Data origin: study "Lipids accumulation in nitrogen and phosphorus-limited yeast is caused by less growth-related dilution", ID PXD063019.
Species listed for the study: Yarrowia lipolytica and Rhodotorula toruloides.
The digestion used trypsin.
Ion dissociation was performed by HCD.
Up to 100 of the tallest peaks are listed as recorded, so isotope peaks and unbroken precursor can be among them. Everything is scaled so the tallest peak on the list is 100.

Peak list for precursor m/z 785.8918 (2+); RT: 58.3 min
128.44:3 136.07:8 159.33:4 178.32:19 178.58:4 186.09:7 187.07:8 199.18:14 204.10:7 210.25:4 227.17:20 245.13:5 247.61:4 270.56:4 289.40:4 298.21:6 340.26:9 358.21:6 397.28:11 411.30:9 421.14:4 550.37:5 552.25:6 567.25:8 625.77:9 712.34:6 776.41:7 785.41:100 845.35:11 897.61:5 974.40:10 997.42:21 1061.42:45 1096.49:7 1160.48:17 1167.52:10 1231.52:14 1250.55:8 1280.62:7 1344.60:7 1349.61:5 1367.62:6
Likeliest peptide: ILLAVSEYDSSAM[Oxidation]R
Reliability: confident
Formula: C67H111N17O24S
Calculated mass: 1569.7709 Da
Error: -1.2 ppm
Explained intensity: 46%
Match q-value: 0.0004
Fragment ions:
  1061.42 y9
  997.42 y9-CH4SO
  227.17 b2
  1160.48 y10
  1231.52 y11
  199.18 a2
  845.35 y7
  397.28 int. LLAV
  1167.52 y11-CH4SO
  411.30 b4
  340.26 b3
  567.25 y5
  136.07 immonium Y
  1344.60 y12
  1096.49 y10-CH4SO
  298.21 int. LLA